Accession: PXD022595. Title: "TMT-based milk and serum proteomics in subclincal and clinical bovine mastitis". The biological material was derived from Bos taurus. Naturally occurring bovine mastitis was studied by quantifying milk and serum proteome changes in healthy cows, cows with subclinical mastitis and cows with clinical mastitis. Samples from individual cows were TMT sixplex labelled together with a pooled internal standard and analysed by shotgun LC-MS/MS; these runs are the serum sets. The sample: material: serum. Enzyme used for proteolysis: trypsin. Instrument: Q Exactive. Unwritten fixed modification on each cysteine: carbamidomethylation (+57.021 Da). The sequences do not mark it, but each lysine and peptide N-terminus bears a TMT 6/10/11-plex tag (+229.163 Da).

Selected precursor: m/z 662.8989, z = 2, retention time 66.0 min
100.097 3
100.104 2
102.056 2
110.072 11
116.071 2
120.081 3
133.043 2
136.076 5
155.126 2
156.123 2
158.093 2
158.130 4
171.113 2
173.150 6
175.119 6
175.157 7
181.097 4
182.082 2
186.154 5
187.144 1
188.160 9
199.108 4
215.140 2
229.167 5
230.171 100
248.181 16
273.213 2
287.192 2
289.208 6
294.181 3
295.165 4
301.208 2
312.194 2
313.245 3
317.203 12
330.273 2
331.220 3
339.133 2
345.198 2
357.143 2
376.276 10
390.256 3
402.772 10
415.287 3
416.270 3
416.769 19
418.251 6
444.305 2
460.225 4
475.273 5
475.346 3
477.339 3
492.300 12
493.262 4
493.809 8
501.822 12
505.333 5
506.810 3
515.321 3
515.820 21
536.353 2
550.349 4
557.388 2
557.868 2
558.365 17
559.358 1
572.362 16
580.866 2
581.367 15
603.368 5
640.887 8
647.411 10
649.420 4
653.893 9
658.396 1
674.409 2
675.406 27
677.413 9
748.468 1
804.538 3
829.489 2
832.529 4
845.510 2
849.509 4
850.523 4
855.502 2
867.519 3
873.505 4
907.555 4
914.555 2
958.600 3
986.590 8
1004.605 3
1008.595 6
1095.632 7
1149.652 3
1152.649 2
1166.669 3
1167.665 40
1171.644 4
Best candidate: STGKPTLY
Estimated confidence: high
Alternatives: none
Mods: only the fixed ones | Chemical formula: C55[13C]8H103N11[15N]2O17 | Calculated mass: 1323.7804 Da | Error: +2.1 ppm | Matched intensity: 38% | Order not shown by the fragments: P5-T6
Explained peaks:
whole tag: 230.171
b6^2: 515.820
b4^2: 416.769
b7^2: 572.362
b1: 317.203
prec-18^2: 653.893
a1: 289.208
b2: 418.251
y7: 1008.595
b3: 475.273
immonium Y: 136.076
y6: 907.555
b4: 832.529
y4: 493.262
y5: 850.523
y2: 295.165
a2: 390.256
b6-18^2: 506.810
internal-PTL-18: 294.181
a4: 804.538
y1: 182.082
internal-PTL: 312.194